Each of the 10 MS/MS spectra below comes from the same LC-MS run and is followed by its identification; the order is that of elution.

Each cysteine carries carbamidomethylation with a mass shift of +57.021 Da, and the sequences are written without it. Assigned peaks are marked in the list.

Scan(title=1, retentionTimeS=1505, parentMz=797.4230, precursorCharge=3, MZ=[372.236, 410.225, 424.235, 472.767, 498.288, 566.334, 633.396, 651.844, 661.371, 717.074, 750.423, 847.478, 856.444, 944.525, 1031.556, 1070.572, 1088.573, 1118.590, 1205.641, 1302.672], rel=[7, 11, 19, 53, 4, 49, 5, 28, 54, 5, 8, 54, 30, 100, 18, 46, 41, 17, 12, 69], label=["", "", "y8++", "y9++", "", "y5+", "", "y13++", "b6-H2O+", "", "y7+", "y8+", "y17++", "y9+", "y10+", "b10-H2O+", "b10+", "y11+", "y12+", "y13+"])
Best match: EPQKPVPPSQPSSSPPPSPPPQK
Probability: 90%
Lower-ranked matches: n/a
Share of listed intensity explained: 95%
Precursor neutral mass: 2389.247 Da
Order not fixed by the main ion series: E1-V6, P7-Q10, P17-S18, P19-K23

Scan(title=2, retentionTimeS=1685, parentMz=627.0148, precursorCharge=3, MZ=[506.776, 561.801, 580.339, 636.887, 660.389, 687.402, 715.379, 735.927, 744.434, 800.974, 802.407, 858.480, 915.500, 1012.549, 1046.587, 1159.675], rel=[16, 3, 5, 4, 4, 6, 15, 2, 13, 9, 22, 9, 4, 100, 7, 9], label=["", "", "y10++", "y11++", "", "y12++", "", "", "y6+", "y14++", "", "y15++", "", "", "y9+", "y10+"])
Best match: YDLNTIISSKPKDEKK
Probability: 90%
Lower-ranked matches: n/a
Share of listed intensity explained: 27%
Precursor neutral mass: 1878.023 Da
Order not fixed by the main ion series: L3-N4, S8-K10, P11-K16

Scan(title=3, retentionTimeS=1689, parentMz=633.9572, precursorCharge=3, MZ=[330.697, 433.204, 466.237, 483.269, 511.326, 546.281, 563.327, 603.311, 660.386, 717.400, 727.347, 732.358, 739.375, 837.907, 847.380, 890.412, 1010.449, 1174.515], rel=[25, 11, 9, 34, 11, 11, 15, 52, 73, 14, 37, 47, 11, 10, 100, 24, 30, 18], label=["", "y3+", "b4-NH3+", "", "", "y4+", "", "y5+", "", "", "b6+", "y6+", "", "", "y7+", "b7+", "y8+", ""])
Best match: KPEQPM(+15.99)YYDEGLEER
Probability: 99%
Lower-ranked matches: n/a
Share of listed intensity explained: 60%
Precursor neutral mass: 1898.850 Da
Order not fixed by the main ion series: K1-M6, E13-R15

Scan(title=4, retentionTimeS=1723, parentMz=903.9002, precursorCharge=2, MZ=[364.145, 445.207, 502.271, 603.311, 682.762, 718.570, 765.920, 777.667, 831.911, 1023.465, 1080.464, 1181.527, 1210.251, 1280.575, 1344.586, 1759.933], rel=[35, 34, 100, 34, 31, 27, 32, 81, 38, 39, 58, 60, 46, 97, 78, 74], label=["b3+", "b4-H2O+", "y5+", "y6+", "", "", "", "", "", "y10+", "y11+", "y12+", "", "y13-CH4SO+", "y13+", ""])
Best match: FESVYTGGTM(+15.99)DTPNSGK
Probability: 90%
Lower-ranked matches: n/a
Share of listed intensity explained: 62%
Precursor neutral mass: 1805.786 Da
Order not fixed by the main ion series: F1-S3, G8-D11, P13-K17

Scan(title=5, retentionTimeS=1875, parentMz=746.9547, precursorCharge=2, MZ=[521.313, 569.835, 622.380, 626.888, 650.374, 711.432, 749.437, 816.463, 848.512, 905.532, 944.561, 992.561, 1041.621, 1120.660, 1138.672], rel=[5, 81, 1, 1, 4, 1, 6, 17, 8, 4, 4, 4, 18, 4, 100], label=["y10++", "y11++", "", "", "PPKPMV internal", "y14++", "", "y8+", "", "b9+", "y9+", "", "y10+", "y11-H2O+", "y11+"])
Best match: AGLIPPKPMVVVGSK
Probability: 90%
Lower-ranked matches: n/a
Share of listed intensity explained: 92%
Precursor neutral mass: 1491.895 Da
Order not fixed by the main ion series: G2-I4, P8-M9, V10-K15

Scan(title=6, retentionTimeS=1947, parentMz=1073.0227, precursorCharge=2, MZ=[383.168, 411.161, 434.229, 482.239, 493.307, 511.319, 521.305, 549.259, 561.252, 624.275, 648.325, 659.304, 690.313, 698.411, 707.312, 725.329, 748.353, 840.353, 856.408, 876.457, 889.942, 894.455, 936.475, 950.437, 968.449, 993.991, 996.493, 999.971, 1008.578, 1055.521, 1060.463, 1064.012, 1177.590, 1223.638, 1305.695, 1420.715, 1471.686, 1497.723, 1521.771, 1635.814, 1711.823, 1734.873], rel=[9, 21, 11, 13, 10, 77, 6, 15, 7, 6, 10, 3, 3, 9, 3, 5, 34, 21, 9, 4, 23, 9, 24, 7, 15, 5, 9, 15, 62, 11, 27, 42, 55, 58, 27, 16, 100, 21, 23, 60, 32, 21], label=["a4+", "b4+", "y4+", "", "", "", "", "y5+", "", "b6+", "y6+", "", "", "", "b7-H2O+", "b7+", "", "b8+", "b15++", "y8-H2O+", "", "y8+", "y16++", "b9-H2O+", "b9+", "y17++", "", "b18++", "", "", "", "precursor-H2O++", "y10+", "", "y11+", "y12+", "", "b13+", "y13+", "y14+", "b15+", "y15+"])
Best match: ASDHVNTDKPWFVVDATDK
Probability: 99%
Lower-ranked matches: n/a
Share of listed intensity explained: 52%
Precursor neutral mass: 2144.031 Da
Order not fixed by the main ion series: A1-S2, P10-W11, F12-V13, A16-D18

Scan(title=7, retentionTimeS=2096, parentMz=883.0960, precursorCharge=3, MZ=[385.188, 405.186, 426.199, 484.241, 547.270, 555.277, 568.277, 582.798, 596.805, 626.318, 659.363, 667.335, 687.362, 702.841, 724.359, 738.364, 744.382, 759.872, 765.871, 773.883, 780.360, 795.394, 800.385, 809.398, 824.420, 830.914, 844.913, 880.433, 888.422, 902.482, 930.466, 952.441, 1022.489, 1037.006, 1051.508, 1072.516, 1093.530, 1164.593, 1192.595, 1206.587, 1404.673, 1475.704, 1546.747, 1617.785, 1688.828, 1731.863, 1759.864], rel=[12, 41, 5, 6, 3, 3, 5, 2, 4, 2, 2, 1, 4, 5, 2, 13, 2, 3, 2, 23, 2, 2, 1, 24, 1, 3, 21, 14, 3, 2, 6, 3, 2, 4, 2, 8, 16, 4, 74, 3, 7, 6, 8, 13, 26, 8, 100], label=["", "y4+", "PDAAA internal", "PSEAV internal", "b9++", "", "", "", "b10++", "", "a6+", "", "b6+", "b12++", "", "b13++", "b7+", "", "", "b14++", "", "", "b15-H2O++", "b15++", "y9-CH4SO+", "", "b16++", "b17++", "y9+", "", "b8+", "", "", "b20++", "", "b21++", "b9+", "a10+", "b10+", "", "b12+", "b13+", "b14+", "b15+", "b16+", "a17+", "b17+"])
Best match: AVEIHHGWYVPDAAAAAPSEAVPM(+15.99)AA
Probability: 99%
Lower-ranked matches: n/a
Share of listed intensity explained: 90%
Precursor neutral mass: 2646.266 Da
Order not fixed by the main ion series: A1-H6, P11-D12, P18-E20, P23-A26

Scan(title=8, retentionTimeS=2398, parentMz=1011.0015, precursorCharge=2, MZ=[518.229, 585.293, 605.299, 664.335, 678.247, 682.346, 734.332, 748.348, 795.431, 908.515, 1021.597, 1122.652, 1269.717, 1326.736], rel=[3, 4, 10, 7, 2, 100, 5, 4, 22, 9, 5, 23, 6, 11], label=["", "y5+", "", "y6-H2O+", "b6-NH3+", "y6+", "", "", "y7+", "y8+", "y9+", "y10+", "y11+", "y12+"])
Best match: YTDSNNGFTLLIPSSYTK
Probability: 90%
Lower-ranked matches: n/a
Share of listed intensity explained: 89%
Precursor neutral mass: 2019.988 Da
Order not fixed by the main ion series: Y1-N6, S14-K18

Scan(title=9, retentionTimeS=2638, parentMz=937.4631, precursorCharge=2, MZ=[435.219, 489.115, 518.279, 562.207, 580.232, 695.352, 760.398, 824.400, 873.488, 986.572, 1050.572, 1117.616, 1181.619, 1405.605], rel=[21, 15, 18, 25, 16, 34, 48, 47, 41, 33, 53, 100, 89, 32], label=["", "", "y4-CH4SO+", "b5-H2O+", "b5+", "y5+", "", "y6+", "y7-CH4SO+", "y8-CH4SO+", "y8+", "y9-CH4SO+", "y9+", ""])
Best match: SYEEALMILELM(+15.99)PYR
Probability: 90%
Lower-ranked matches: n/a
Share of listed intensity explained: 80%
Precursor neutral mass: 1872.912 Da
Order not fixed by the main ion series: S1-A5, L11-R15

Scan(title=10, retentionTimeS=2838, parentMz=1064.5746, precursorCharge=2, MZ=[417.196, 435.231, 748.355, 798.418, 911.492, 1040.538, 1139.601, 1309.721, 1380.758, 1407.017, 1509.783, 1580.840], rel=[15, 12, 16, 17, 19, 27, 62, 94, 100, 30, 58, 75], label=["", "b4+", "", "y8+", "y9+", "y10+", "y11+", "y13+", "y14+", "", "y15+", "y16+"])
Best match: SFLSLAEAGLVEISGLGAHEK
Probability: 90%
Lower-ranked matches: n/a
Share of listed intensity explained: 88%
Precursor neutral mass: 2127.135 Da
Order not fixed by the main ion series: S1-S4, G9-L10, S14-K21

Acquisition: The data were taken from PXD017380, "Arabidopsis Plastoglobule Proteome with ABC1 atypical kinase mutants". Source species: Arabidopsis thaliana. Experimental condition: strain: Col-0; time: 2.5 weeks growth; medium: soil, 16 hour photoperiod. Protease used: trypsin. Source instrument: Q Exactive.